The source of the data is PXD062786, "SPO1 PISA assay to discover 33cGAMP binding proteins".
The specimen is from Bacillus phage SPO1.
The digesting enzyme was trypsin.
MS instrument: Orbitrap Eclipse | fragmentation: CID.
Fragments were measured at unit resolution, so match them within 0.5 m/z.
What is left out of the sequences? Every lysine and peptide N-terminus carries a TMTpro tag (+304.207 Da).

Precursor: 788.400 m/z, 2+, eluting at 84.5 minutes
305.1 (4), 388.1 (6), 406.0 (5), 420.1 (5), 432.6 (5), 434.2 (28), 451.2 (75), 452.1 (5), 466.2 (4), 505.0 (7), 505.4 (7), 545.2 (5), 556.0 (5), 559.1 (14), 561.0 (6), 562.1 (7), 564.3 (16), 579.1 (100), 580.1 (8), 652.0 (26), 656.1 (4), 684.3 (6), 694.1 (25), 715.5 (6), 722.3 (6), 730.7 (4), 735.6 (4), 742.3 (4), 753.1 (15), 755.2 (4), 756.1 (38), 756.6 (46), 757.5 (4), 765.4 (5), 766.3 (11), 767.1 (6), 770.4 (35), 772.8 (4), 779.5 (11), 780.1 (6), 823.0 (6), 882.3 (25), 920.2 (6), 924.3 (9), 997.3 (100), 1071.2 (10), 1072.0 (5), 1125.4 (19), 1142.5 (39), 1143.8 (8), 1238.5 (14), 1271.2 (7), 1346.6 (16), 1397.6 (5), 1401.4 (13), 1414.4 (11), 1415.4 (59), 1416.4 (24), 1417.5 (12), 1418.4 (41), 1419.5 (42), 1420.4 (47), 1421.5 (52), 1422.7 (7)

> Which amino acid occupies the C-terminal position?
Arginine, symbol R.

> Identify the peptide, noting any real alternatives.
EAFTEDQIYR
Reliability: 99%
Other candidates: none close

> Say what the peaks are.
{"579.1": "y4", "997.3": "b6", "451.2": "y3", "1142.5": "y9", "434.2": "b1", "652.0": "b3", "694.1": "y5", "882.3": "b5", "1125.4": "b7", "753.1": "b4", "1238.5": "b8", "1401.4": "b9", "779.5": "parent-H2O++", "1071.2": "y8", "924.3": "y7", "580.1": "y4 isotope", "562.1": "y4-NH3", "505.0": "b2", "561.0": "y4-H2O", "452.1": "y3 isotope", "1072.0": "y8 isotope", "406.0": "a1"}

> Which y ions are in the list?
y3, y4, y5, y7, y8 and y9.

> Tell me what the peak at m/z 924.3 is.
For m/z 924.3, the assignment is y7: the last 7 residues (TEDQIYR), charge 1+.

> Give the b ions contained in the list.
b1, b2, b3, b4, b5, b6, b7, b8 and b9.

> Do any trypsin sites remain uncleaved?
Zero missed sites.